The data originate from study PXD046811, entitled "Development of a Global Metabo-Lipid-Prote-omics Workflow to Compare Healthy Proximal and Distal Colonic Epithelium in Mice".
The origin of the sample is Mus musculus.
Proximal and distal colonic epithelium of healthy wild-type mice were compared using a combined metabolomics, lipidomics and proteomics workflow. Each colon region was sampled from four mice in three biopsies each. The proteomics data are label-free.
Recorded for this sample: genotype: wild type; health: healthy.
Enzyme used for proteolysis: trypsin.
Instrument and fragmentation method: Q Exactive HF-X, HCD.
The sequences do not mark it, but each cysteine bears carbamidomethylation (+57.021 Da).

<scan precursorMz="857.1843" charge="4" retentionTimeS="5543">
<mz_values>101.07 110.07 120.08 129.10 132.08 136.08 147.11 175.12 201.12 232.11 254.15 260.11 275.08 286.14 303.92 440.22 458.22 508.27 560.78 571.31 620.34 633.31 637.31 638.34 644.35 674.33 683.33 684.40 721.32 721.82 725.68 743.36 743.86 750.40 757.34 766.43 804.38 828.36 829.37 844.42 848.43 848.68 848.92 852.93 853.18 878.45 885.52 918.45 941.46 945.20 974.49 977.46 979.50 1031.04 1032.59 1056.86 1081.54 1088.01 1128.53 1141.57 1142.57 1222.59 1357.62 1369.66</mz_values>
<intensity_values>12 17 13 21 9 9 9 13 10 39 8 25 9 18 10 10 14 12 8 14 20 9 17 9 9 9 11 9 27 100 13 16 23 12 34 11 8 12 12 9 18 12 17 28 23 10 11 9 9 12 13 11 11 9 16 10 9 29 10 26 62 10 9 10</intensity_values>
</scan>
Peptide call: CVIKHPNGTQETILLNHTFNETQIEWFR (99%)
Mods: only the fixed ones | Molecular formula: C153H233N43O45S | Monoisotopic mass: 3424.6986 Da | Precursor mass error: +2.8 ppm | Backbone bonds with an ion: 12 of 27 | Protein: Aconitate hydratase, mitochondrial (Aco2, Q99KI0)
Annotation:
mz,ion
101.07,imm(Q)
110.07,imm(H)
120.08,imm(F)
175.12,y1
232.11,a2
260.11,b2
508.27,y3
620.34,b5-H2O
637.31,y4
674.33,b12-H2O^2+
683.33,b12^2+
750.40,y5
804.38,y12^2+
852.93,parent-NH3^4+
853.18,parent-NH3^4+ M+1
878.45,y6
974.49,y15^2+
979.50,y7
1031.04,y16^2+
1142.57,parent^3+
1222.59,y9
1369.66,y10